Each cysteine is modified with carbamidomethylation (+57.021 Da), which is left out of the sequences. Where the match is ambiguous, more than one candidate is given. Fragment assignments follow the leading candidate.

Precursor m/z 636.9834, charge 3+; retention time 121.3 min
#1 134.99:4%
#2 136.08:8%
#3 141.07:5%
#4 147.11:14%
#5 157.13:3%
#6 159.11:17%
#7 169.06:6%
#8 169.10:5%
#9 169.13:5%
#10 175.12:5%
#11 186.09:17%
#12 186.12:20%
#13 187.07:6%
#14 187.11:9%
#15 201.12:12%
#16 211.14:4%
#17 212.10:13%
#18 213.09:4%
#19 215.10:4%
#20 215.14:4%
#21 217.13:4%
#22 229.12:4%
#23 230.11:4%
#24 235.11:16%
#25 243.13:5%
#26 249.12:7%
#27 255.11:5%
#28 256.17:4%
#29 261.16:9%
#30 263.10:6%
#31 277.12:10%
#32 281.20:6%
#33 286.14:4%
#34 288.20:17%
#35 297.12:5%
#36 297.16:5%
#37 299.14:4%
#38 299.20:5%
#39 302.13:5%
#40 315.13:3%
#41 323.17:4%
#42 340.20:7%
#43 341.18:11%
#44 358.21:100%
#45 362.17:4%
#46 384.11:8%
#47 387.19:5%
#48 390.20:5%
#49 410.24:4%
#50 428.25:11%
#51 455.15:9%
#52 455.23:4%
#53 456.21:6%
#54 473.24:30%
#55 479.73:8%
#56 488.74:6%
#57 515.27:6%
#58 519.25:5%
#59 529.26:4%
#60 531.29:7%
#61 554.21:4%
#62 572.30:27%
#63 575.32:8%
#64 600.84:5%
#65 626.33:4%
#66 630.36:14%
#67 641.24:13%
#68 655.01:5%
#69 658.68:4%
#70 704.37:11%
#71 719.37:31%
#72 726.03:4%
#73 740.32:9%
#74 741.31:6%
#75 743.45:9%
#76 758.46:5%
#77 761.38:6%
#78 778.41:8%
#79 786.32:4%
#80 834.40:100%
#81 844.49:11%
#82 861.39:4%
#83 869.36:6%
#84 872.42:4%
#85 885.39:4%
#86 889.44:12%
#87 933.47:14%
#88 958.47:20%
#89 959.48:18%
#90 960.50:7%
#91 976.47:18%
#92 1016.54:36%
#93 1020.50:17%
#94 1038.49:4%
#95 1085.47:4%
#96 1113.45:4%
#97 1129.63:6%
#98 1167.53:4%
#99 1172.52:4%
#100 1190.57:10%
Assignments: 358.21 y3, 834.40 y7, 719.37 y6, 473.24 y4, 572.30 y5, 958.47 b9-H2O, 186.12 b2, 976.47 b9, 159.11 SV-CO internal, 186.09 GQ internal, 1020.50 y9, 235.11 DF-CO internal, 933.47 y8, 147.11 y1, 212.10 PN internal, 889.44 b8, 704.37 b6, 341.18 y3-NH3, 428.25 b4, 1190.57 b11, 277.12 EF internal, 187.11 SV internal, 261.16 y2, 575.32 b5, 479.73 b9-H2O++, 340.20 y3-H2O, 249.12 EF-CO internal, 169.06 EG-H2O internal, 761.38 b7, 281.20 b3-H2O, 263.10 DF internal, 456.21 y4-NH3, 187.07 EG internal, 488.74 b9++, 297.12 EGQ-H2O internal, 169.10 b2-NH3, 243.13 IE internal, 302.13 SVD internal, 519.25 IEFE internal, 390.20 IEF internal, 362.17 VDF internal, 455.23 y4-H2O, 215.10 VD internal, 215.14 IE-CO internal, 213.09 DP internal, 410.24 b4-H2O, 872.42 b8-NH3, 315.13 EGQ internal
Hits:
#1 GKIEFEGQSVDFVDPNK [0.99]
Modified residues: none
Molecular formula: C85H129N21O29
Bonds covered: 14 of 16
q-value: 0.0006
Organism: Mus musculus
Observed mass: 1907.928 Da
Termini: one end was not made by the enzyme
Residues the ladder does not order: G1-K2, I3-E4

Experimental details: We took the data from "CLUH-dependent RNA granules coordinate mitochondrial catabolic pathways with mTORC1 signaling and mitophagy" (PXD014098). Species: Mus musculus. Sample conditions: material: primary hepatocytes; genotype: liver-specific Cluh knockout. Digest: trypsin. Instrument: Q Exactive; fragmentation: HCD.